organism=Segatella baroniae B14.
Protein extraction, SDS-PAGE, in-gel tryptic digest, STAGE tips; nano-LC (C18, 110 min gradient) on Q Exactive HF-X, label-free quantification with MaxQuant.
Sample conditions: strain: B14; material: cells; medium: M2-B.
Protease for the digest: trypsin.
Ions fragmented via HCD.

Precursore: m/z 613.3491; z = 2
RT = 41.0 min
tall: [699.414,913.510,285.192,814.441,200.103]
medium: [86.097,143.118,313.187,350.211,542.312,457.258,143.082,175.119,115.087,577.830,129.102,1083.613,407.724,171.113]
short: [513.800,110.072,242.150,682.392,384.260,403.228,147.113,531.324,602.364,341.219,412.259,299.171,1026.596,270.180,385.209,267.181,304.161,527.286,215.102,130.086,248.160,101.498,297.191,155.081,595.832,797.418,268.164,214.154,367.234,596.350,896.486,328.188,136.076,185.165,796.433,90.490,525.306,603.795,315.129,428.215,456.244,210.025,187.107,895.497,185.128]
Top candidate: AAGIVDPAKVER
Certainty: very strong
Modifications: none | Formula: C53H92N16O17 | Theoretical neutral mass: 1224.6826 Da | Mass error: +0.8 ppm | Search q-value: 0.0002 | Taxon: Segatella baroniae | Measured neutral mass: 1224.684 Da | Residues the ladder does not order: none
Marked peaks: 699.414 -> y6 | 913.510 -> y8 | 285.192 -> a4 | 814.441 -> y7 | 200.103 -> b3 | 86.097 -> imm L/I | 143.118 -> GI-CO internal | 313.187 -> b4 | 350.211 -> y6²⁺ | 542.312 -> y10²⁺ | 457.258 -> y8²⁺ | 143.082 -> b2 | 175.119 -> y1 | 115.087 -> a2 | 577.830 -> y11²⁺ | 1083.613 -> y10 | 407.724 -> y7²⁺ | 171.113 -> GI internal | 513.800 -> y9²⁺ | 242.150 -> AGI internal | 682.392 -> y6-NH3 | 384.260 -> a5 | 403.228 -> y3 | 531.324 -> y4 | 602.364 -> y5 | 341.219 -> AGIV internal | 412.259 -> b5 | 1026.596 -> y9 | 270.180 -> GIV internal | 385.209 -> GIVD internal | 304.161 -> y2 | 527.286 -> b6 | 215.102 -> VD internal | 297.191 -> PAK internal | 797.418 -> y7-NH3 | 896.486 -> y8-NH3 | 328.188 -> IVD internal | 796.433 -> y7-H2O | 525.306 -> PAKVE internal | 187.107 -> VD-CO internal | 895.497 -> y8-H2O